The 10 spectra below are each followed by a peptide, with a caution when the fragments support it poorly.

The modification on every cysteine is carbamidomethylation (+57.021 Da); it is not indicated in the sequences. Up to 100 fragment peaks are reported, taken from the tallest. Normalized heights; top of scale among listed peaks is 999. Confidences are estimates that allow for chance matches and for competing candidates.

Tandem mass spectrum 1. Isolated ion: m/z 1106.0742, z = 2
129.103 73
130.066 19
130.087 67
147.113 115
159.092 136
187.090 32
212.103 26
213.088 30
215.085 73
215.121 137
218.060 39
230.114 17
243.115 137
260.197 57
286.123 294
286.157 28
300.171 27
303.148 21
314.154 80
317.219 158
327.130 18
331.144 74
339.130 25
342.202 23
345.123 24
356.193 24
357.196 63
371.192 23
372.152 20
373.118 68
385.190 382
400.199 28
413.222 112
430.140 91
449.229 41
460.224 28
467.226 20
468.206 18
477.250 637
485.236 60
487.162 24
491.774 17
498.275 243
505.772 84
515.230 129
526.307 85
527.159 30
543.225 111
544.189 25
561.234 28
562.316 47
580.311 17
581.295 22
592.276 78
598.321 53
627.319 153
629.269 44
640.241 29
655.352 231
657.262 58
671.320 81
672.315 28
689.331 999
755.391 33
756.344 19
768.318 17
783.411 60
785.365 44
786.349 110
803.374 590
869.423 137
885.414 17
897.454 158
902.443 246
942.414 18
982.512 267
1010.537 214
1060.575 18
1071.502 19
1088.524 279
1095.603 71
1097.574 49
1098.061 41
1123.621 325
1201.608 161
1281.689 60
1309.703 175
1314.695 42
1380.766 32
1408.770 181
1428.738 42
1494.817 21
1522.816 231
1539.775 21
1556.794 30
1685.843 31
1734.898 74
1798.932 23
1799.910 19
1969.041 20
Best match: none found

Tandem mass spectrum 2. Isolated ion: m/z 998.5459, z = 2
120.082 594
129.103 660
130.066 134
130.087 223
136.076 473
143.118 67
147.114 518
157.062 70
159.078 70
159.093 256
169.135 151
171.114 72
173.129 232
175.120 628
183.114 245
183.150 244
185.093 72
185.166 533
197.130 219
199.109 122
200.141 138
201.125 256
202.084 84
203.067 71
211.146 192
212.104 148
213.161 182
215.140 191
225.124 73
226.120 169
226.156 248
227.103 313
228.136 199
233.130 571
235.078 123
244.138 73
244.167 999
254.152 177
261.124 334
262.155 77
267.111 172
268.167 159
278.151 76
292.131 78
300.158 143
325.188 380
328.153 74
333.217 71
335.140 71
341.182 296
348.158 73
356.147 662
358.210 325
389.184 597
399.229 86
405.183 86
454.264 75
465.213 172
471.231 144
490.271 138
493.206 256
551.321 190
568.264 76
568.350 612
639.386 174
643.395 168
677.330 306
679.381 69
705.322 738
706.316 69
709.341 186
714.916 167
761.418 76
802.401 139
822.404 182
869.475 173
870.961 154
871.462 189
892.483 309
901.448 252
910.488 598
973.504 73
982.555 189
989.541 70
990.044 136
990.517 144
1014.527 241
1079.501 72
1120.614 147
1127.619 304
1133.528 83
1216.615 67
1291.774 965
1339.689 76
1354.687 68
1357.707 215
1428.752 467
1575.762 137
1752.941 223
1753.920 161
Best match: (fo)-IAPEEHPVLLTEAPLNPK
Reliability: 0.70
Assignments: 147.114 -> y1 | 244.167 -> y2 | 358.210 -> y3 | 568.350 -> y5 | 639.386 -> y6 | 869.475 -> y8 | 982.555 -> y9 | 1291.774 -> y12 | 714.916 -> y13^2+ | 892.483 -> y16^2+ | 568.264 -> b5 | 705.322 -> b6 | 901.448 -> b8 | 1014.527 -> b9 | 1127.619 -> b10 | 1357.707 -> b12 | 1428.752 -> b13 | 1752.941 -> b16 | 129.103 -> y1-H2O | 130.087 -> y1-NH3 | 226.156 -> y2-H2O | 341.182 -> y3-NH3 | 454.264 -> y4-NH3 | 551.321 -> y5-NH3 | 1339.689 -> b12-H2O | 677.330 -> a6 | 989.541 -> prec-H2O^2+ | 990.044 -> prec-NH3^2+ | 325.188 -> int(PLN) | 356.147 -> int(PEE) | 493.206 -> int(PEEH)

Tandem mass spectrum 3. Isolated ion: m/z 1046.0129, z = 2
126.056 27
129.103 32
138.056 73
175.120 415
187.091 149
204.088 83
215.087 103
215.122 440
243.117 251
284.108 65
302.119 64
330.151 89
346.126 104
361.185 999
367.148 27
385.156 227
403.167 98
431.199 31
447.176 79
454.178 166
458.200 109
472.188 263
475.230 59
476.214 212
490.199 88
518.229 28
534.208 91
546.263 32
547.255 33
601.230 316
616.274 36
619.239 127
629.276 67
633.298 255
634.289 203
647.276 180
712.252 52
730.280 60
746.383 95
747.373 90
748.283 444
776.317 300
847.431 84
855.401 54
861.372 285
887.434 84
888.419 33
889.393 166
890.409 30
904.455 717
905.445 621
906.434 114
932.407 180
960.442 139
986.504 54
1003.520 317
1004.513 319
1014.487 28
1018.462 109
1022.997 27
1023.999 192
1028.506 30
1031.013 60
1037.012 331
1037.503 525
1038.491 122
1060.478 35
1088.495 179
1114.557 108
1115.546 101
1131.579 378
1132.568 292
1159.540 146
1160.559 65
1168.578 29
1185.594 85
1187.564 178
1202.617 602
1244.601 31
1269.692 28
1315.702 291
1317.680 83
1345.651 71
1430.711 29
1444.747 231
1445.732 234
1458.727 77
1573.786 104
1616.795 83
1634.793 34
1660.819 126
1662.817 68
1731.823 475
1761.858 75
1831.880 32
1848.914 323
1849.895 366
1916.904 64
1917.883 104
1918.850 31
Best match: none found

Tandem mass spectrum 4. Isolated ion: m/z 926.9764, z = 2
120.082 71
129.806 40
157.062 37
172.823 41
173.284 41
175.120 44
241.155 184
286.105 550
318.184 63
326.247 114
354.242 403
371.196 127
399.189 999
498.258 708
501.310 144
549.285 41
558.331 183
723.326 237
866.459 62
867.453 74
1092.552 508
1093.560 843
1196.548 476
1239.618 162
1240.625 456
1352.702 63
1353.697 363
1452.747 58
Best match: (fo)-VILFGVPGAFTPTCSMK
Reliability: 0.40
Assignments: 723.326 -> y6 | 1196.548 -> y11 | 241.155 -> b2 | 354.242 -> b3 | 501.310 -> b4 | 558.331 -> b5 | 326.247 -> a3 | 318.184 -> int(LFG) | 120.082 -> immonium F

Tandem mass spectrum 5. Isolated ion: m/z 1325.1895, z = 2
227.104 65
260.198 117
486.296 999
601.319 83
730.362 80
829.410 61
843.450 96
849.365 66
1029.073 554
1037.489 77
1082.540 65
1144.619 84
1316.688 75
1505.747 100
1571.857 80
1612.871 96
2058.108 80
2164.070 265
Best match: PMYSNPPLHGAQLVSTILEDPELK
Reliability: 0.90
Elemental formula: C119H189N29O37S | Calculated mass: 2648.3520 Da | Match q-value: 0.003
Assignments: 260.198 -> y2 | 486.296 -> y4 | 601.319 -> y5 | 730.362 -> y6 | 843.450 -> y7 | 1144.619 -> y10 | 1612.871 -> y15 | 1029.073 -> y19^2+ | 1037.489 -> b9 | 1505.747 -> b14 | 2164.070 -> b20 | 1082.540 -> b20^2+ | 1316.688 -> prec-NH3^2+ | 227.104 -> int(PE)

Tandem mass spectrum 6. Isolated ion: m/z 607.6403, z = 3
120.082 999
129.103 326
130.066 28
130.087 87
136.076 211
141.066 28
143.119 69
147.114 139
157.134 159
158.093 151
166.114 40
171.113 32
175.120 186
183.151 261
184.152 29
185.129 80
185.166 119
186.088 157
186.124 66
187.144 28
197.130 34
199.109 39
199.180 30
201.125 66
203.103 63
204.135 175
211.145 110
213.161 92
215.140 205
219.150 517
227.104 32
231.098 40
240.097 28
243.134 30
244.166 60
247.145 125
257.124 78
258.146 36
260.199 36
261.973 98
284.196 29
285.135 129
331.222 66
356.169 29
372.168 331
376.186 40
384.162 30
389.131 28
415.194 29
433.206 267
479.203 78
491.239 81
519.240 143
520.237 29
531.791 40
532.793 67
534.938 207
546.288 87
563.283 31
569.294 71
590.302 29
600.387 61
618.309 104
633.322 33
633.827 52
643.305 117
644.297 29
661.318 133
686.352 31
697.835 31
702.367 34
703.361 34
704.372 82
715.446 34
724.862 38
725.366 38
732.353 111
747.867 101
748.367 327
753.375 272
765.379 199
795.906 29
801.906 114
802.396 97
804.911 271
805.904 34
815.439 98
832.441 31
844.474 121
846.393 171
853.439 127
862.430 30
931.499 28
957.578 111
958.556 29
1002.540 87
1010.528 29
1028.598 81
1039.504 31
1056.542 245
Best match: FVYAHFPINAS(fo)IGGDGK
Reliability: 0.90
Elemental formula: C85H121N21O24 | Calculated mass: 1819.8893 Da | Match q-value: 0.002
Assignments: 147.114 -> y1 | 204.135 -> y2 | 376.186 -> y4 | 433.206 -> y5 | 546.288 -> y6 | 661.318 -> y7 | 732.353 -> y8 | 846.393 -> y9 | 1056.542 -> y11 | 247.145 -> b2 | 618.309 -> b5 | 765.379 -> b6 | 862.430 -> b7 | 129.103 -> y1-H2O | 130.087 -> y1-NH3 | 186.124 -> y2-H2O | 415.194 -> y5-H2O | 643.305 -> y7-H2O | 644.297 -> y7-NH3 | 1039.504 -> y11-NH3 | 697.835 -> y14-NH3^2+ | 686.352 -> b12-NH3^2+ | 219.150 -> a2 | 372.168 -> int(YAH) | 519.240 -> int(YAHF) | 120.082 -> immonium F | 136.076 -> immonium Y

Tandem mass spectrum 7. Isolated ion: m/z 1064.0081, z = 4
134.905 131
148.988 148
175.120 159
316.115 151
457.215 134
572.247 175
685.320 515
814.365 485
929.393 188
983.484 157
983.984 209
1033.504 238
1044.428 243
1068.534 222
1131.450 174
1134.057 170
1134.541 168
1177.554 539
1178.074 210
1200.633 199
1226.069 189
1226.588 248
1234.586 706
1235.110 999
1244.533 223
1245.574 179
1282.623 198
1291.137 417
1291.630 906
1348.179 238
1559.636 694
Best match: M(ox)D(-h2o)VIDLEDDSIDAEILNSMAVTNEHFHTALGNSNPSALR
Reliability: 0.25
Alternative assignments: M(ox)DVID(-h2o)LEDDSIDAEILNSMAVTNEHFHTALGNSNPSALR, 0.10
The doubt is over which residue is modified.
Assignments, assuming the first: 175.120 -> y1 | 1200.633 -> y12 | 983.484 -> y18^2+ | 1068.534 -> y20^2+ | 1134.057 -> y21^2+ | 1177.554 -> y22^2+ | 1234.586 -> y23^2+ | 1291.137 -> y24^2+ | 457.215 -> b4 | 572.247 -> b5 | 685.320 -> b6 | 814.365 -> b7 | 929.393 -> b8 | 1044.428 -> b9 | 1131.450 -> b10 | 1244.533 -> b11 | 1559.636 -> b14 | 1226.069 -> y23-NH3^2+ | 1282.623 -> y24-NH3^2+ | 316.115 -> int(DAE) | 983.984 -> y18^2+ iso1 | 1291.630 -> y24^2+ iso1

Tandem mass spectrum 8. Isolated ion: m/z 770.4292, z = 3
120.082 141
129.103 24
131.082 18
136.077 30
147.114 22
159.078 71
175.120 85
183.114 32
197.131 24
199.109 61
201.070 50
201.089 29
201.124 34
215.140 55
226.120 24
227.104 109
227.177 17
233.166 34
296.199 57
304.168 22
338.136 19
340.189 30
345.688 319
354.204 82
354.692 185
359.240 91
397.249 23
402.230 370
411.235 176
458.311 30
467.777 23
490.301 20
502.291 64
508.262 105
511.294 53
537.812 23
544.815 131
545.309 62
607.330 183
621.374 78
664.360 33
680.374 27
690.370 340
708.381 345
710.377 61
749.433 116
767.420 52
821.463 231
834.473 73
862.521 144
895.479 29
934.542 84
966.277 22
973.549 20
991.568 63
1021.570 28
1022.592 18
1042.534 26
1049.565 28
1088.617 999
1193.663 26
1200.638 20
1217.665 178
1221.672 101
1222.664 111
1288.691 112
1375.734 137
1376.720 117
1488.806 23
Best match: none found

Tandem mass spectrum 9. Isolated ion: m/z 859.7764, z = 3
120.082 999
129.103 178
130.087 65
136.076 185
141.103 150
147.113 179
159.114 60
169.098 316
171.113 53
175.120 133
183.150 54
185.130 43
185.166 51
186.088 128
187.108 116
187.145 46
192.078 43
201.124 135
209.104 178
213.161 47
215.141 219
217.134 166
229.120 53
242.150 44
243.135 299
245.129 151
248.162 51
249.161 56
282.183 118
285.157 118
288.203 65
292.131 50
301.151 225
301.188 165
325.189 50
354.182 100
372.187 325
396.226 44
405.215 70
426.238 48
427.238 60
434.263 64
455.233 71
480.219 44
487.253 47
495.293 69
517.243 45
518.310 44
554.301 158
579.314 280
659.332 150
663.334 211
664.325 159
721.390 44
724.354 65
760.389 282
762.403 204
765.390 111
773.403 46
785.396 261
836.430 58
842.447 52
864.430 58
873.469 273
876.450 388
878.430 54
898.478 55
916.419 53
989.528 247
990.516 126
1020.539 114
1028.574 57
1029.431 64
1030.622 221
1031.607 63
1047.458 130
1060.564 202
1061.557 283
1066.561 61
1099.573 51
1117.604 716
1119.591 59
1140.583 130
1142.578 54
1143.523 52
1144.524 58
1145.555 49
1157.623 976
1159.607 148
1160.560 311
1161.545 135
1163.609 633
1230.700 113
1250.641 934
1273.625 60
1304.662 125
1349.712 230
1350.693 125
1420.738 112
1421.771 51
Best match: LYQMQQN(-nh3)GTLLFPAINVNDSVTK
Reliability: 0.45
Alternative assignments: LYQMQQ(-nh3)NGTLLFPAINVNDSVTK, 0.20; LYQMQ(-nh3)QNGTLLFPAINVNDSVTK, 0.05
The doubt is over which residue is modified.
Assignments, assuming the first: 147.113 -> y1 | 248.162 -> y2 | 434.263 -> y4 | 663.334 -> y6 | 762.403 -> y7 | 876.450 -> y8 | 989.528 -> y9 | 1060.564 -> y10 | 1157.623 -> y11 | 579.314 -> y11^2+ | 405.215 -> b3 | 664.325 -> b5 | 1047.458 -> b9 | 1160.560 -> b10 | 1273.625 -> b11 | 129.103 -> y1-H2O | 130.087 -> y1-NH3 | 1140.583 -> y11-NH3 | 1142.578 -> y21-NH3^2+ | 1143.523 -> b10-NH3 | 249.161 -> a2 | 282.183 -> int(PAI) | 396.226 -> int(PAIN) | 495.293 -> int(PAINV) | 120.082 -> immonium F | 136.076 -> immonium Y | 1144.524 -> b10-NH3 iso1

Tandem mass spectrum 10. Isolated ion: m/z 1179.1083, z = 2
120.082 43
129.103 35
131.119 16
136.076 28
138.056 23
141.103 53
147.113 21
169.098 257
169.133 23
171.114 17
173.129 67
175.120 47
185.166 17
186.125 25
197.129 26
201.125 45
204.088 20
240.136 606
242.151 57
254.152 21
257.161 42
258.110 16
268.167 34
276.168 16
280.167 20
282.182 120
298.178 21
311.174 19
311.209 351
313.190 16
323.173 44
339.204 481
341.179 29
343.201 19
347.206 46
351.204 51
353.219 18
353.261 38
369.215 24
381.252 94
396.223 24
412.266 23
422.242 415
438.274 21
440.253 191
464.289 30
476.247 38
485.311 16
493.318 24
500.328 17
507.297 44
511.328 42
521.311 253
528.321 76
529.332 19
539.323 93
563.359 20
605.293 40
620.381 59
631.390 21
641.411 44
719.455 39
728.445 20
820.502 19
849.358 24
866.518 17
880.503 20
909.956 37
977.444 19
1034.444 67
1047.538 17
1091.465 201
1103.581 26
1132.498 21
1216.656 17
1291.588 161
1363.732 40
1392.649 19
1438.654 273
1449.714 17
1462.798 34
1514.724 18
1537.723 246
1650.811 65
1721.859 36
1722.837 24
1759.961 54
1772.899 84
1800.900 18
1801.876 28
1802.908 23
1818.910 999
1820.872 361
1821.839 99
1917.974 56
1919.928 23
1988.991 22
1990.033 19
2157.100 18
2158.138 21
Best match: TVPAAVPAIVFLSGGQS(fo)EEEATR
Reliability: 0.85
Elemental formula: C103H165N27O36 | Calculated mass: 2356.1911 Da | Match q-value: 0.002
Assignments: 175.120 -> y1 | 276.168 -> y2 | 347.206 -> y3 | 476.247 -> y4 | 605.293 -> y5 | 849.358 -> y7 | 1034.444 -> y9 | 1091.465 -> y10 | 1291.588 -> y12 | 1438.654 -> y13 | 1537.723 -> y14 | 1650.811 -> y15 | 1721.859 -> y16 | 1818.910 -> y17 | 909.956 -> y17^2+ | 1917.974 -> y18 | 1988.991 -> y19 | 2157.100 -> y21 | 201.125 -> b2 | 298.178 -> b3 | 369.215 -> b4 | 440.253 -> b5 | 539.323 -> b6 | 820.502 -> b9 | 1800.900 -> y17-H2O | 1801.876 -> y17-NH3 | 280.167 -> b3-H2O | 351.204 -> b4-H2O | 422.242 -> b5-H2O | 521.311 -> b6-H2O | 173.129 -> a2 | 511.328 -> a6 | 141.103 -> int(PA-CO) | 169.098 -> int(PA) | 169.133 -> int(VP-CO) | 171.114 -> int(AV) | 197.129 -> int(VP) | 240.136 -> int(PAA) | 242.151 -> int(AAV) | 268.167 -> int(VPA) | 282.182 -> int(PAI) | 339.204 -> int(VPAA) | 381.252 -> int(VPAI) | 507.297 -> int(PAAVPA) | 528.321 -> int(PAIVF) | 641.411 -> int(PAIVFL) | 120.082 -> immonium F

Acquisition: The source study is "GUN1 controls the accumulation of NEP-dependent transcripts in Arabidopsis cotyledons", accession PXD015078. The sample analysed here came from Arabidopsis thaliana. Digestion enzyme: trypsin. Note that the instrument was Q Exactive.